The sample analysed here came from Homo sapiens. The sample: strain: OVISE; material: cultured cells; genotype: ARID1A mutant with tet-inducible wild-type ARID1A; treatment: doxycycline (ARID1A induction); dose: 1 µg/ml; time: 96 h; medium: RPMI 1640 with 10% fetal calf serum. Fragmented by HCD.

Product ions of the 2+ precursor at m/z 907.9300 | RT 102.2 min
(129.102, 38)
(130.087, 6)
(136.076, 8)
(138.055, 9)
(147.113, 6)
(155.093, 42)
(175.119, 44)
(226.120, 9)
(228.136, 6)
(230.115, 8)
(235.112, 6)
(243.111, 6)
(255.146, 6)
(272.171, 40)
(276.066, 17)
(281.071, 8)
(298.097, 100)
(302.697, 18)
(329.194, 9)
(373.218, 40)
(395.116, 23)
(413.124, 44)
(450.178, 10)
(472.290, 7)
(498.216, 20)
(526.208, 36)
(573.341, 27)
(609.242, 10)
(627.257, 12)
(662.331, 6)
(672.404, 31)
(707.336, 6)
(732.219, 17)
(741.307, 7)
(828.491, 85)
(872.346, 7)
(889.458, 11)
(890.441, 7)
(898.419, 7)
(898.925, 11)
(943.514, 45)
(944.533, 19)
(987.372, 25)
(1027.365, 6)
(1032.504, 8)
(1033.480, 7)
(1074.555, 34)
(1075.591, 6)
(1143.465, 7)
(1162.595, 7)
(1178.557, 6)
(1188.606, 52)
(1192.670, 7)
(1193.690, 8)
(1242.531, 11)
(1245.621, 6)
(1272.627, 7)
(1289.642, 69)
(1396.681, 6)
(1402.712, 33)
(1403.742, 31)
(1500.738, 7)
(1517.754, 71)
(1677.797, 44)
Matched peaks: y1 +R at 175.119 | y2 +P at 272.171 | y3 +T at 373.218 | y4 +V at 472.290 | y5 +T at 573.341 | y6 +V at 672.404 | y8 +GV at 828.491 | y9 +D at 943.514 | y10 +M at 1074.555 | y11 +N at 1188.606 | y12 +T at 1289.642 | y13 +L at 1402.712 | y14 +D at 1517.754 | y15 +C[+57.0215] at 1677.797 | b2 +HC[+57.0215] at 298.097 | b3 +D at 413.124 | b4 +L at 526.208 | b5 +T at 627.257 | b6 +N at 741.307 | b7 +M at 872.346 | b8 +D at 987.372 | b10 +GV at 1143.465 | b11 +V at 1242.531 | y2-17 at 255.146 | y12-17 at 1272.627 | y14-17 at 1500.738 | b3-18 at 395.116 | b5-18 at 609.242 | b9-17 at 1027.365 | a4 at 498.216 | precursor-18(2+) at 898.925 | int. C[+57.0215]D at 276.066
Match: HC[+57.0215]DLTNMDGVVTVTPR (prob. 99%)
Chemical formula: C74H123N23O26S2; Intensity explained: 73%; Source protein: Afadin (AFDN, P55196); Protein's organism: Homo sapiens; Measured neutral mass: 1813.845 Da